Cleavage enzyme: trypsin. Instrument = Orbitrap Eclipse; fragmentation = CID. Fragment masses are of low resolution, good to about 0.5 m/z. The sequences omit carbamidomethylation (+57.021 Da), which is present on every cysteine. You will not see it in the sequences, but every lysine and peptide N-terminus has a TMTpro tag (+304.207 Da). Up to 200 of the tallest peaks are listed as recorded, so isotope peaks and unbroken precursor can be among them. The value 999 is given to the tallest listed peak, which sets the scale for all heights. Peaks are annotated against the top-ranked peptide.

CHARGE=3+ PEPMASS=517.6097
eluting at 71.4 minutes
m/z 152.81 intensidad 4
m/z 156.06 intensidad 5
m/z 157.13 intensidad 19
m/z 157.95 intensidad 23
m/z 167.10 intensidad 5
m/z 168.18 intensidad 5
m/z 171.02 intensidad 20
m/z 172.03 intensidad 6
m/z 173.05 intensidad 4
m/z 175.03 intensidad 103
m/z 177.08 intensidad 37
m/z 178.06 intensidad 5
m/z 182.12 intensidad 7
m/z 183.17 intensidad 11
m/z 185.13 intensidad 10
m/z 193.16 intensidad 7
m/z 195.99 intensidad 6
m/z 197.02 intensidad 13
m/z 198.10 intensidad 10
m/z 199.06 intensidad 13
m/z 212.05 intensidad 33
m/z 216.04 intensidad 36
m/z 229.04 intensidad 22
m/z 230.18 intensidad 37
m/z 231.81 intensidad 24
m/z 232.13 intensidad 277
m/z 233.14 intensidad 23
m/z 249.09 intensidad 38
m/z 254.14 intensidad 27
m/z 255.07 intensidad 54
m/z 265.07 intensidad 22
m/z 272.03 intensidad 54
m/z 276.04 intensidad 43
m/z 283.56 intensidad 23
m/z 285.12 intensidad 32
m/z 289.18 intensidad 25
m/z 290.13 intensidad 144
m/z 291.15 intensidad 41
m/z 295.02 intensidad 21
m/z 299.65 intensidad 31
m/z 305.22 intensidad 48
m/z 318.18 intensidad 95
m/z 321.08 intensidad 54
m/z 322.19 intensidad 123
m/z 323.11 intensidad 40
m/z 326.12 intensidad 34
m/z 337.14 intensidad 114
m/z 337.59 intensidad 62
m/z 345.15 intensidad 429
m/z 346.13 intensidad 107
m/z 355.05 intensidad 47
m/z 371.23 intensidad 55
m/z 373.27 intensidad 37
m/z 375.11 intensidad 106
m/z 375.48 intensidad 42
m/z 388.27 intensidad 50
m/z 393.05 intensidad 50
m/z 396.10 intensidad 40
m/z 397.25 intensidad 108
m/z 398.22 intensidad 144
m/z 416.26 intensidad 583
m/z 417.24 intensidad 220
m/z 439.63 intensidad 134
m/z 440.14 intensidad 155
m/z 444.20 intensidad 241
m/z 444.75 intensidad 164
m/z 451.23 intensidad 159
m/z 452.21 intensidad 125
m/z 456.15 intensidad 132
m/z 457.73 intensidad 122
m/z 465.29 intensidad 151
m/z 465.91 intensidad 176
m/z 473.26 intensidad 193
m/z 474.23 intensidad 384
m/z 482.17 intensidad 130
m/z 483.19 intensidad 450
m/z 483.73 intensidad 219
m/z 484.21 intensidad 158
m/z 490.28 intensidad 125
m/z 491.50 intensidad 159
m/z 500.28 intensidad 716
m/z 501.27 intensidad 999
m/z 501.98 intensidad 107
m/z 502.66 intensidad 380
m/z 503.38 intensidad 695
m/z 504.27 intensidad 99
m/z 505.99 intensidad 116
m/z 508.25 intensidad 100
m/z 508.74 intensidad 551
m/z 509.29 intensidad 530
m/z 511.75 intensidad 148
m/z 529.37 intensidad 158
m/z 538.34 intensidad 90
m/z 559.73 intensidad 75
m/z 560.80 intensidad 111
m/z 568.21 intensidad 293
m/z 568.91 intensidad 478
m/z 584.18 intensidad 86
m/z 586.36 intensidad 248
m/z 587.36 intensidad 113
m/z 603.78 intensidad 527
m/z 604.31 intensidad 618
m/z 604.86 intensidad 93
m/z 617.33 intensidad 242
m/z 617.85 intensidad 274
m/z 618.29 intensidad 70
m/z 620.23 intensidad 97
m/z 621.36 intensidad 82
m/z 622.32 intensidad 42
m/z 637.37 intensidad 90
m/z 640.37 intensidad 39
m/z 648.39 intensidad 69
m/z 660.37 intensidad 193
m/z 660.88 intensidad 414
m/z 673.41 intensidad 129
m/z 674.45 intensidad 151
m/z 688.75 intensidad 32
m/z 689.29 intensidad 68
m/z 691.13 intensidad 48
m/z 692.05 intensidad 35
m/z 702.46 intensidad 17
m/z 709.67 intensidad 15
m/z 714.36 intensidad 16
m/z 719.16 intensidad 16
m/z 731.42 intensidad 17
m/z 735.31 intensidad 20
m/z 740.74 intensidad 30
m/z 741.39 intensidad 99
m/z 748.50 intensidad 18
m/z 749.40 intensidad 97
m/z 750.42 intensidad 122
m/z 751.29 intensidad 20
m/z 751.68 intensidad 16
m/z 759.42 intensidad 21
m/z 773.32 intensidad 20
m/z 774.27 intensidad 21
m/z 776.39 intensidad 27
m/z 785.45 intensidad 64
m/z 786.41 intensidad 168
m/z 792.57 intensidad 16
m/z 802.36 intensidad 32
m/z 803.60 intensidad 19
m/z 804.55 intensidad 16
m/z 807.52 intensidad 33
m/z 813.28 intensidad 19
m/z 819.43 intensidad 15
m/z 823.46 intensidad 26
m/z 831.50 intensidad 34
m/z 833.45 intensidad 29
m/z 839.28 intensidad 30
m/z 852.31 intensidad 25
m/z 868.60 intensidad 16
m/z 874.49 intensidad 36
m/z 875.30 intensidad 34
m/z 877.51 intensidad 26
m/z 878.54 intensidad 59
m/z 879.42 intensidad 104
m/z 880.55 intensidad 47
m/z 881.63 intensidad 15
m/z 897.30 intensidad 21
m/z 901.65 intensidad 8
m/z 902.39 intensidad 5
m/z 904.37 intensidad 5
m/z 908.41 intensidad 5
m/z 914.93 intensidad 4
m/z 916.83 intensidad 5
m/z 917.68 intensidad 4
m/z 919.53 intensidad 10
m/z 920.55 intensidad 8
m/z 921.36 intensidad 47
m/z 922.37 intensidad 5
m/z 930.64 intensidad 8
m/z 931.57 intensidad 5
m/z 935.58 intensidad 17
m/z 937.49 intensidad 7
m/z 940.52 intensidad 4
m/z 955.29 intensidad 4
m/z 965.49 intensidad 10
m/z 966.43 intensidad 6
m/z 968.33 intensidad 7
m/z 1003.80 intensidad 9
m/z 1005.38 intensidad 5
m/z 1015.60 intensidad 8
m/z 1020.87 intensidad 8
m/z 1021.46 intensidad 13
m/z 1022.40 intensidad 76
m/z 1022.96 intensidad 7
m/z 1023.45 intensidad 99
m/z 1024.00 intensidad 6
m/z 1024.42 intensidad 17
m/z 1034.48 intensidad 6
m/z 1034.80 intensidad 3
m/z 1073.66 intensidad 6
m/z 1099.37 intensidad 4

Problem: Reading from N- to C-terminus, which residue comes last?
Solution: It is arginine (R).

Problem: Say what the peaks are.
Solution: y(1) 175.03; y(2) 232.13; y(7)^2 337.14; y(3) 345.15; y(4)-H2O 398.22; y(4) 416.26; y(4) 13C 417.24; b(5)-H2O^2 474.23; b(5)^2 483.19; b(6)-H2O^2 502.66; y(5) 529.37; b(7)^2 568.21; y(6) 586.36; y(6) 13C 587.36; b(8)^2 603.78; b(2) 620.23; b(9)^2 660.37; y(7) 673.41; b(3) 749.40; y(8) 802.36; b(4) 878.54; b(6) 1022.40

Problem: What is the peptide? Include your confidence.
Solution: EWEESGLALGR 99%

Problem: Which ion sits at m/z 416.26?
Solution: Ion: y(4). m/z: 416.26. Corresponds to the last 4 residues (ALGR), charge 1+.

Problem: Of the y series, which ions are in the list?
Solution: y1, y2, y3, y4, y5, y6, y7 and y8.